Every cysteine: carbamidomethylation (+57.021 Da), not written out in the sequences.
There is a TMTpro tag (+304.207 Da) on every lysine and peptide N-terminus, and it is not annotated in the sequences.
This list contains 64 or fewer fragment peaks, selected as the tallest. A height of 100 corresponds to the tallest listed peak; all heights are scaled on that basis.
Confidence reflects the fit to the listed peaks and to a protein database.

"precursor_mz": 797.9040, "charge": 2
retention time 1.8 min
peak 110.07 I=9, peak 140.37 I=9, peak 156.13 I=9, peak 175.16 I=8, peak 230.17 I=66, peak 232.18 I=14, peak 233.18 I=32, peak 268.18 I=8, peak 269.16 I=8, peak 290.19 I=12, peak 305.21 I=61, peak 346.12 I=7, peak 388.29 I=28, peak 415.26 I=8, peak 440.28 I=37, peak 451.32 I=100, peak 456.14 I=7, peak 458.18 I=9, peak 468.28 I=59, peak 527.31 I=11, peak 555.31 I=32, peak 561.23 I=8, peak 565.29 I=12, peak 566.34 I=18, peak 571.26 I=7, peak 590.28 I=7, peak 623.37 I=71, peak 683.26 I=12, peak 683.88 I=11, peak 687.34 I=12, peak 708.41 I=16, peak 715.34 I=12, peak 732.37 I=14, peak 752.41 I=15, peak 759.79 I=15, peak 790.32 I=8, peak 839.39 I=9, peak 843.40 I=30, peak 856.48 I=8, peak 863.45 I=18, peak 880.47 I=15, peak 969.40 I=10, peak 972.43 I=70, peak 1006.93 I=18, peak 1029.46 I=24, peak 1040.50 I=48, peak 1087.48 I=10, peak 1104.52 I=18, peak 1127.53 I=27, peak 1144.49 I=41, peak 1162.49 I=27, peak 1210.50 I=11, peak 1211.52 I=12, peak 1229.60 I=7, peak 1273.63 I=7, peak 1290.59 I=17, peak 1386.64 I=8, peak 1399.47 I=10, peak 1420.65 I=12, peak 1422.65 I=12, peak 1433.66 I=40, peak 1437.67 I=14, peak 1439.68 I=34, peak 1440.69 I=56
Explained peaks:
cleaved tag: 305.21
a1: 440.28
y1: 451.32
b1: 468.28
a2: 527.31
b2: 555.31
y2: 566.34
y3: 623.37
a3: 687.34
b3: 715.34
y4: 752.41
b4: 843.40
y5-17: 863.45
y5: 880.47
b5: 972.43
b6: 1029.46
y6: 1040.50
y7: 1127.53
b7: 1144.49
Peptide call: YSCQEGDK
Reliability: 99%
Modifications: only the fixed ones; Molecular formula: C55[13C]14H109N13[15N]4O23S; Calculated monoisotopic mass: 1593.7954 Da; Error: -1.2 ppm; Intensity explained: 51%; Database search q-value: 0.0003; Precursor neutral mass: 1593.793 Da; Residues whose order the peaks leave open: none

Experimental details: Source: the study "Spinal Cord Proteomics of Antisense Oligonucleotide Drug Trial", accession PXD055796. The sample under study is from Homo sapiens. Experimental condition: run type: fraction series; material: spinal cord tissue; extract: high-pH reversed-phase peptide fraction; fraction: 62. Peptides were produced with trypsin as the protease. Instrument and fragmentation method: Orbitrap Astral, HCD.